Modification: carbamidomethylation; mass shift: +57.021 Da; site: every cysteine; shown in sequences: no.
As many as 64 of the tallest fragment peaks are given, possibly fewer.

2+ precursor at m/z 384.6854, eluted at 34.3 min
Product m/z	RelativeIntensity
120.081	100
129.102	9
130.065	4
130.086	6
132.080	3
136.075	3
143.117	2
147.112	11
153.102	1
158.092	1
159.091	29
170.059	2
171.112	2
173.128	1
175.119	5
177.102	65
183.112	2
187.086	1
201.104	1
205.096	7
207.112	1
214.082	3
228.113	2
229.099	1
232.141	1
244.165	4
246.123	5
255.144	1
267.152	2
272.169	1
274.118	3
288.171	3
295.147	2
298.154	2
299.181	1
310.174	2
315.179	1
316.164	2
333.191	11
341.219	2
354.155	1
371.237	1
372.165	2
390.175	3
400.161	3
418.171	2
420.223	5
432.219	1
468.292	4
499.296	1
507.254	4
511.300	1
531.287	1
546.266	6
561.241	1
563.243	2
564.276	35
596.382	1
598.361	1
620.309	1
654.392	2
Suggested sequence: GFGSSWK
Chance of being right: 99%
Mods: none; Chemical formula: C36H49N9O10; Mass error: -5.2 ppm; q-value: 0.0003; From protein: Vacuolar protein sorting-associated protein 52 homolog (Vps52, Q8C754); Location: 644-650; Species: Mus musculus; Residues the ladder does not order: G1-F2
Peak annotations:
| m/z | ion |
|---|---|
| 147.112 | y1+ +K |
| 333.191 | y2+ +W |
| 420.223 | y3+ +S |
| 507.254 | y4+ +S |
| 564.276 | y5+ +G |
| 205.096 | b2+ +GF |
| 129.102 | y1-H2O+ |
| 130.086 | y1-NH3+ |
| 315.179 | y2-H2O+ |
| 316.164 | y2-NH3+ |
| 546.266 | y5-H2O+ |
| 187.086 | b2-H2O+ |
| 418.171 | b5-H2O+ |
| 177.102 | a2+ |
| 246.123 | internal SW-CO |
| 274.118 | internal SW |
| 120.081 | imm F |
| 159.091 | imm W |

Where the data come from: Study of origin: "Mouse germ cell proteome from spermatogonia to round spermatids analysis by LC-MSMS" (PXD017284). Biological source: Mus musculus. Conditions of this sample: material: male germ cells; fraction: fraction 4. Digestion protease: trypsin. Precursors were fragmented using HCD; instrument: Q Exactive HF.